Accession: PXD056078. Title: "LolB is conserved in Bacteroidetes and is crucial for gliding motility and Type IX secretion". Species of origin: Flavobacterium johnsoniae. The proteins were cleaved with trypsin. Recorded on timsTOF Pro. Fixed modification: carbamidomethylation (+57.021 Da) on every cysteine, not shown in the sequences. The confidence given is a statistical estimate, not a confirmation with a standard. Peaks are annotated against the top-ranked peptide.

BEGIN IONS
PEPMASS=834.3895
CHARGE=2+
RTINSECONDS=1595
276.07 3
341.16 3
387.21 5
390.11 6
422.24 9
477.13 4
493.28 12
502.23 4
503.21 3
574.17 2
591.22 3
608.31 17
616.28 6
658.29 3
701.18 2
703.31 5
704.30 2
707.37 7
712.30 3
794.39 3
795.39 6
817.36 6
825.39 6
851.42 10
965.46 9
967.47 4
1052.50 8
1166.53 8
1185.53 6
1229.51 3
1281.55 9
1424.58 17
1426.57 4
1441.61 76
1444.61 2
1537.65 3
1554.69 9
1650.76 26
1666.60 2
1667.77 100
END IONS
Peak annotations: 422.24 [y3 +FQK], 493.28 [y4 +A], 608.31 [y5 +D], 707.37 [y6 +V], 794.39 [y7 +S], 851.42 [y8 +G], 965.46 [y9 +N], 1052.50 [y10 +S], 1166.53 [y11 +N], 1281.55 [y12 +D], 1441.61 [y13 +C], 1554.69 [y14 +I], 387.21 [b3 +LIC], 502.23 [b4 +D], 616.28 [b5 +N], 703.31 [b6 +S], 817.36 [b7 +N], 1424.58 [y13-NH3], 712.30 [y13-H2O(2+)], 1537.65 [y14-NH3], 1229.51 [b12-NH3], 825.39 [precursor-H2O(2+)], 1667.77 [precursor], 276.07 [internal CD], 390.11 [internal CDN]
Likeliest peptide: LICDNSNGSVDAFQK
Match confidence: 99%
Could also be: none
Mods: only the fixed ones
Error: +1.4 ppm
Cleavages seen: 12 of 14
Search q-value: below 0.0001
Source protein: Glutamyl-tRNA reductase 1 (hemA1, A5FLE3)
Residues: 76-90
Organism: Flavobacterium johnsoniae
Measured neutral mass: 1666.764 Da